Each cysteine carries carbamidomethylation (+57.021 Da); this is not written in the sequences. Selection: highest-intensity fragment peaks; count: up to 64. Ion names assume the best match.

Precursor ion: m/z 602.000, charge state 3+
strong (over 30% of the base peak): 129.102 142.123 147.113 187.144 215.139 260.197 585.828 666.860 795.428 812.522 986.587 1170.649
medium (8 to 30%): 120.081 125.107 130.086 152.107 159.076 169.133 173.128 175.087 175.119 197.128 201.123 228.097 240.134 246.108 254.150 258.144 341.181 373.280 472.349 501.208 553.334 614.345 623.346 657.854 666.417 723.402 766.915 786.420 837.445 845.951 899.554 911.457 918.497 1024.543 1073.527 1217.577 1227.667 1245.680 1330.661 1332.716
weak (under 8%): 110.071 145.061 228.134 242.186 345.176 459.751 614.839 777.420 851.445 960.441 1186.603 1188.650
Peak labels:
y_1: 147.113
y_2: 260.197
y_3: 373.280
y_3^2: 187.144
y_4: 472.349
y_7: 812.522
y_8: 899.554
y_9: 986.587
y_10: 1188.650
y_11: 1245.680
y_11^2: 623.346
y_12: 1332.716
y_12^2: 666.860
y_13^2: 723.402
y_14^2: 766.915
y_15^2: 795.428
y_16^2: 845.951
b_2: 215.139
y_1-H2O: 129.102
y_1-NH3: 130.086
y_2-H2O: 242.186
y_10-H2O: 1170.649
y_10-H2O^2: 585.828
y_11-H2O: 1227.667
y_11-H2O^2: 614.345
y_12-H2O^2: 657.854
y_15-H2O^2: 786.420
y_16-NH3^2: 837.445
b_2-H2O: 197.128
b_3-H2O: 254.150
b_4-H2O: 341.181
int(GS): 145.061
int(TG): 159.076
int(SL-CO): 173.128
int(SL): 201.123
int(TGS-H2O): 228.097
int(GSL-H2O): 240.134
int(TGS): 246.108
int(GSL): 258.144
int(GSLS): 345.176
int(PKDVI): 553.334
int(PKDVIL): 666.417
Shortlist:
  LTGSLSGW[Oxidation]SSPKDVILK | 90%
PTMs: oxidation on W8
Backbone bonds with an ion: 14 of 16
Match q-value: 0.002
Protein match: Aconitate hydratase, mitochondrial (ACO2, Q99798)
Position in protein: 234-250
Observed mass: 1802.978 Da
Order not shown by the fragments: P11-D13

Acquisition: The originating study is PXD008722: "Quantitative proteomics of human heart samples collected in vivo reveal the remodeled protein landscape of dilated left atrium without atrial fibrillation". Organism: Homo sapiens. Sample details: material: right atrium biopsy; clinical group: mitral valve regurgitation; fraction: 5. Cleavage enzyme: trypsin. Instrument: Q Exactive (fragmentation by HCD).